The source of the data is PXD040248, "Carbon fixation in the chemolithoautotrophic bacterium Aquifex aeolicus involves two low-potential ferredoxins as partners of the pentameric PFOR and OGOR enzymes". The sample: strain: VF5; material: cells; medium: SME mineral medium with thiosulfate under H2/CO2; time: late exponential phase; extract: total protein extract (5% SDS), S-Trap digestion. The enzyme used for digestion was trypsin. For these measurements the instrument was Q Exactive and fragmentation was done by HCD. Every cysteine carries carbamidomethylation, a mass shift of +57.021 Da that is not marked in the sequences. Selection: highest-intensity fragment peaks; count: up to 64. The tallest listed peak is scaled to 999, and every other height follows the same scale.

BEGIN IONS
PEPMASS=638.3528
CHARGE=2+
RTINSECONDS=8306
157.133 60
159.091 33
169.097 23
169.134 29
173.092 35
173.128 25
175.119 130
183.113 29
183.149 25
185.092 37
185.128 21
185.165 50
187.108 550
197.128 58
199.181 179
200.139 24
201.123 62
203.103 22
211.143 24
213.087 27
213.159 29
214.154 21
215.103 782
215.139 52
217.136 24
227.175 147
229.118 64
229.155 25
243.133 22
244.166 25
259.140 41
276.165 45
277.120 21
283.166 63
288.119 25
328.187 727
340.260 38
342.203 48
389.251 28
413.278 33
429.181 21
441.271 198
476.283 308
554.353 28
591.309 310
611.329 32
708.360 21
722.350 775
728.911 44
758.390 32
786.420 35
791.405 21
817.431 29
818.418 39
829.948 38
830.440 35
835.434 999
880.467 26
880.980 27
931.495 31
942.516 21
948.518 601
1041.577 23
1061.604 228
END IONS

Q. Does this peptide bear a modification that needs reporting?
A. No, none to report.

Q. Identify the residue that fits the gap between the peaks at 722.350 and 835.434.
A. Subtraction gives 113.084, which matches the residue mass of leucine or isoleucine (L/I) (113.084).

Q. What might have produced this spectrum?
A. DVLLLMDSITR
Confidence in the match: 0.99

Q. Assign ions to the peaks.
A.
175.119: y1
276.165: y2
389.251: y3
476.283: y4
591.309: y5
722.350: y6
835.434: y7
948.518: y8
1061.604: y9
215.103: b2
328.187: b3
441.271: b4
554.353: b5
259.140: y2-NH3
817.431: y7-H2O
931.495: y8-NH3
187.108: a2
413.278: a4
173.128: SI-CO internal
183.113: SI-H2O internal
185.165: VL-CO internal
197.128: IT-H2O internal
199.181: LL-CO internal
201.123: SI internal
213.159: VL internal
215.139: IT internal
227.175: LL internal
340.260: LLL internal

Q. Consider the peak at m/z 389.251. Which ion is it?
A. You are looking at y3 at m/z 389.251, which corresponds to the last 3 residues (ITR), charge 1+.